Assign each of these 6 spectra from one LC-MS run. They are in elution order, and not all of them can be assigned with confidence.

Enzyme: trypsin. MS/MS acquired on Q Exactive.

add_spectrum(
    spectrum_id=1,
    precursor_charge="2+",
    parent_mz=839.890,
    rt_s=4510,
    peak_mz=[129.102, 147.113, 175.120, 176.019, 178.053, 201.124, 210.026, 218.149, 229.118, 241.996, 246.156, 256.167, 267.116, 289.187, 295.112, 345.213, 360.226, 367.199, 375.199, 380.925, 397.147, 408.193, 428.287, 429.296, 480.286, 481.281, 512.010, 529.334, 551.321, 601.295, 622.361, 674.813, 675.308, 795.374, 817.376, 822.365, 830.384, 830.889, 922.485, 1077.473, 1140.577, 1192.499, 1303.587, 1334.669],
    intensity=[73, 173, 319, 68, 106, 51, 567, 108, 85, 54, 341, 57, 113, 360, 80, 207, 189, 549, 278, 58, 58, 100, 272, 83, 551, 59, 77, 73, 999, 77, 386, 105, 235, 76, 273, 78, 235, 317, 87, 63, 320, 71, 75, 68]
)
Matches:
- TLDRDHFMTADEAR isolated at M+1 [moderate, 80%]
Observed mass: 1677.765 Da (M+1 peak)
Marked peaks: 175.120: y1 | 246.156: y2 | 375.199: y3 | 601.295: b5 | 674.813: y11^2 | 830.384: precursor-18^2 | 830.889: precursor-17^2 | 1077.473: y9 | 1192.499: y10 | 1303.587: b11

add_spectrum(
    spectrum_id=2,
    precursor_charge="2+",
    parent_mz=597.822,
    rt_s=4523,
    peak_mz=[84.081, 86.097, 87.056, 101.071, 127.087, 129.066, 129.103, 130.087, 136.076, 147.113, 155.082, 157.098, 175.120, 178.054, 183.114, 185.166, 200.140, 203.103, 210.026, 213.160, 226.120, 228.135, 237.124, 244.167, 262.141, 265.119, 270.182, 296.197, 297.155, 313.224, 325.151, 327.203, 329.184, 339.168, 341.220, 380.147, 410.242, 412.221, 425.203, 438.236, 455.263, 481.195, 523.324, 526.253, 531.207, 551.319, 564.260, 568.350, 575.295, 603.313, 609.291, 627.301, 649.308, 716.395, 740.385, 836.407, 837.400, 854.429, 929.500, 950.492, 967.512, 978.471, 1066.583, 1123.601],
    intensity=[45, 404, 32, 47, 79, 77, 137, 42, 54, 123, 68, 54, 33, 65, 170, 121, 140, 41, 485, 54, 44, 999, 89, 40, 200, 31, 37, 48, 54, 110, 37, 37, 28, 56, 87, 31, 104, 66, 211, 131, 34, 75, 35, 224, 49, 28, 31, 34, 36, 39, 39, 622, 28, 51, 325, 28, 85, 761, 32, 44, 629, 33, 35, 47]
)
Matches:
- AGVLNITTYDK [very high, 99%]
Formula: C53H87N13O18; Backbone bonds with an ion: 10 of 10; Observed mass: 1193.629 Da; Specificity: one end was not made by the enzyme; Residues the ladder does not order: none
Marked peaks: 84.081: Imm-K-17 | 86.097: Imm-L/I | 87.056: Imm-N | 101.071: a2 | 129.066: b2 | 129.103: y1-18 | 130.087: y1-17 | 136.076: Imm-Y | 147.113: y1 | 157.098: internal-GV | 185.166: internal-VL-28 | 200.140: a3 | 203.103: internal-TT | 213.160: internal-VL | 228.135: b3 | 237.124: internal-TY-28 | 262.141: y2 | 265.119: internal-TY | 270.182: internal-GVL | 313.224: a4 | 327.203: internal-VLN | 329.184: internal-NIT | 341.220: b4 | 380.147: internal-TYD | 425.203: y3 | 438.236: b5-17 | 455.263: b5 | 481.195: internal-TTYD | 526.253: y4 | 551.319: b6-17 | 568.350: b6 | 609.291: y5-18 | 627.301: y5 | 740.385: y6 | 837.400: y7-17 | 854.429: y7 | 950.492: y8-17 | 967.512: y8 | 1066.583: y9 | 1123.601: y10

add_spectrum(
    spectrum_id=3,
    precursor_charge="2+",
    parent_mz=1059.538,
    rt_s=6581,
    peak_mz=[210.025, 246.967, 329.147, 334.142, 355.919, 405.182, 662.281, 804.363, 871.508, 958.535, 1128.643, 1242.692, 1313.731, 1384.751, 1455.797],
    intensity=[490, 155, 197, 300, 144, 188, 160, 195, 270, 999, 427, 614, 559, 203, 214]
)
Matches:
- ADFAQEAAANGISGNALNALAK isolated at M+1 [high, 90%]
Formula: C90H145N27O32; Backbone bonds with an ion: 9 of 21; Observed mass: 2117.061 Da (M+1 peak); Residues the ladder does not order: A1-F3, Q5-E6, G11-I12, G14-K22
Marked peaks: 329.147: internal-AQE | 334.142: b3 | 405.182: b4 | 662.281: b6 | 804.363: b8 | 871.508: y9 | 958.535: y10 | 1128.643: y12 | 1242.692: y13 | 1313.731: y14 | 1384.751: y15 | 1455.797: y16

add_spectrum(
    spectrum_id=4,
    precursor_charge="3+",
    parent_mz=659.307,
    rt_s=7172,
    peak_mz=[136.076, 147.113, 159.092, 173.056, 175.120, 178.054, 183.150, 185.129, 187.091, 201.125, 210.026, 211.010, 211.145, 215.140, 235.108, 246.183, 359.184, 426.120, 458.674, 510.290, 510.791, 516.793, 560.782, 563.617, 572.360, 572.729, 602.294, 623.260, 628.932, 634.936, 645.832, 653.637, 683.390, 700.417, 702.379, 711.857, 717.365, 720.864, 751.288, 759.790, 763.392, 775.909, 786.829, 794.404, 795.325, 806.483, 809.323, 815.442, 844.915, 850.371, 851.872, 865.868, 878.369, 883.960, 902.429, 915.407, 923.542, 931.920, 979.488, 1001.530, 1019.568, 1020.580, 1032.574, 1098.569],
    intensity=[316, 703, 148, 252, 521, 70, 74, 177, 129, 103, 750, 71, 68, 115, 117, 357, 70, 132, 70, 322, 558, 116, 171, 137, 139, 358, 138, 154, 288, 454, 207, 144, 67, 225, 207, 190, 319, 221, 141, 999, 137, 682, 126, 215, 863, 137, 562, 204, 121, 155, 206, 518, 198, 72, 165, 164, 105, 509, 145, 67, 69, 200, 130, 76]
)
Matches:
- GDDTFEAGIPESFNVLVK with a potassium ion in place of a proton (+37.956 Da) (unlocalised) [low, 40%]
Observed mass: 1974.899 Da
Marked peaks: 147.113: y1 | 173.056: b2 | 246.183: y2 | 516.793: y9^2 | 563.617: y15^3 | 653.637: precursor-17^3 | 711.857: y13-18^2 | 720.864: y13^2 | 794.404: y14^2 | 806.483: y7 | 844.915: y15^2 | 902.429: y16^2 | 1032.574: y9

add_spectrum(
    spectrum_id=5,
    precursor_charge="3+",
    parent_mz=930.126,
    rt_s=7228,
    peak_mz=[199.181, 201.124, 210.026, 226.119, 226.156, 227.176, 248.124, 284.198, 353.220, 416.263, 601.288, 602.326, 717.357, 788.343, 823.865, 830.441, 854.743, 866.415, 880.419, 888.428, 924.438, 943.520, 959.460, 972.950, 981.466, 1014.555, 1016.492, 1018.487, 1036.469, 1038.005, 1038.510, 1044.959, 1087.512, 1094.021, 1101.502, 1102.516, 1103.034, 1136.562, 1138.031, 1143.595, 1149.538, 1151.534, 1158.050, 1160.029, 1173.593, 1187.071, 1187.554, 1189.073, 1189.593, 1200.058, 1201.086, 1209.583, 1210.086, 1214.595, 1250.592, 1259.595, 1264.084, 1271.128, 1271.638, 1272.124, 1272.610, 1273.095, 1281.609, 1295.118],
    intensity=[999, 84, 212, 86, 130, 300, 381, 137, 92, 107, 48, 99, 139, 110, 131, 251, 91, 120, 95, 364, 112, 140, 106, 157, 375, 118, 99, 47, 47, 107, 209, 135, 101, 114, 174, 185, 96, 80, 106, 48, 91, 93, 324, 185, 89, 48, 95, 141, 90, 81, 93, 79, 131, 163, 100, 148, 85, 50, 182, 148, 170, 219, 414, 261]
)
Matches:
- LIGSVDEIGEPKPISTFYTNDLLTQ plus a calcium ion in place of two protons (+37.947 Da), site not determined [low, 40%]
Observed mass: 2787.356 Da
Marked peaks: 199.181: a2 | 201.124: internal-IS | 226.156: internal-PK | 227.176: b2 | 248.124: y2 | 284.198: b3 | 353.220: b4-18 | 854.743: y23^3 | 888.428: y15^2 | 924.438: precursor-17^3 | 972.950: y17-17^2 | 981.466: y17^2 | 1038.005: y18^2 | 1038.510: y18^2 isotope | 1094.021: y19-17^2 | 1102.516: y19^2 | 1149.538: b21-17^2 | 1151.534: y20-17^2 | 1158.050: b21^2 | 1160.029: y20^2 | 1209.583: y21^2 | 1210.086: y21^2 isotope | 1214.595: b22^2 | 1271.128: b23^2 | 1272.610: y23-18^2 | 1273.095: y23-17^2 | 1281.609: y23^2

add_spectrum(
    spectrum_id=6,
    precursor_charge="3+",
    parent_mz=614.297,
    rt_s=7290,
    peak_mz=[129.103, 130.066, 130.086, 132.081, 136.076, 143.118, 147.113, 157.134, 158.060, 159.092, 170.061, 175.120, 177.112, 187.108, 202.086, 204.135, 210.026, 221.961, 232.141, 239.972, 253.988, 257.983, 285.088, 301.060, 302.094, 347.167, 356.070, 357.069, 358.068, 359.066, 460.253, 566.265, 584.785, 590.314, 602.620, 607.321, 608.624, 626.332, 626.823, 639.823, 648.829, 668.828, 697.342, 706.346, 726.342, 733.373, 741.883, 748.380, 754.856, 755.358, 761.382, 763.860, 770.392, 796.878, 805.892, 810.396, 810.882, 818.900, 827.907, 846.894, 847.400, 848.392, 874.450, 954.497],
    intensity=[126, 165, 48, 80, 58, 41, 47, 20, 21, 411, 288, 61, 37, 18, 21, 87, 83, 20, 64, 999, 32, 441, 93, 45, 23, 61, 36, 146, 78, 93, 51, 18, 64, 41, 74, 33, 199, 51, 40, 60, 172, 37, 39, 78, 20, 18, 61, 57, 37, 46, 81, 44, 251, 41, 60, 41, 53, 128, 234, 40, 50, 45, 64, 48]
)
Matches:
- WDGSVPLPIFSTVAEGK with a calcium ion in place of two protons (+37.947 Da) (unlocalised) [low, 40%]
Observed mass: 1839.869 Da
Marked peaks: 129.103: y1-18 | 130.086: y1-17 | 147.113: y1 | 159.092: Imm-W | 187.108: y2-17 | 204.135: y2 | 608.624: precursor-17^3 | 639.823: y12-18^2 | 648.829: y12^2 | 733.373: y14-17^2 | 741.883: y14^2 | 761.382: y15-18^2 | 770.392: y15^2 | 818.900: y16-18^2 | 827.907: y16^2